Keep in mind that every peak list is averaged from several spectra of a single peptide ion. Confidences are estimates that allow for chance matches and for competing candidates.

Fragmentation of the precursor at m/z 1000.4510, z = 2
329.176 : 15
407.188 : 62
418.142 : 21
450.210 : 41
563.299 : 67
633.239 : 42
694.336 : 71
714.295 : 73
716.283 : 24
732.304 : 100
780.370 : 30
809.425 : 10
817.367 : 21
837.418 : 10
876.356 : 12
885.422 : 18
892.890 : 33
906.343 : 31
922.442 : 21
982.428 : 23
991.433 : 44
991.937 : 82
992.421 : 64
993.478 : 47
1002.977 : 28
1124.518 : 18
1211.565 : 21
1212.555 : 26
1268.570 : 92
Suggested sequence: SQTSNDVGSMADIMLSSEK (99%)
Calculated monoisotopic mass: 1998.8874 Da
Backbone bonds with an ion: 9 of 18
Residues whose order the peaks leave open: S1-Q2, T3-D6, G8-S9, D12-I13, S16-K19
Assigned peaks: {"450.21": "y4+", "563.30": "y5+", "633.24": "b6+", "694.34": "y6+", "714.30": "b7-H2O+", "732.30": "b7+", "876.36": "b9+", "892.89": "y17++", "922.44": "y8+", "991.43": "precursor-H2O++", "991.94": "precursor-NH3++", "993.48": "y9+", "1124.52": "y10+", "1268.57": "y12+"}

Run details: Taxon: Zea mays. MS/MS fragmentation: CID.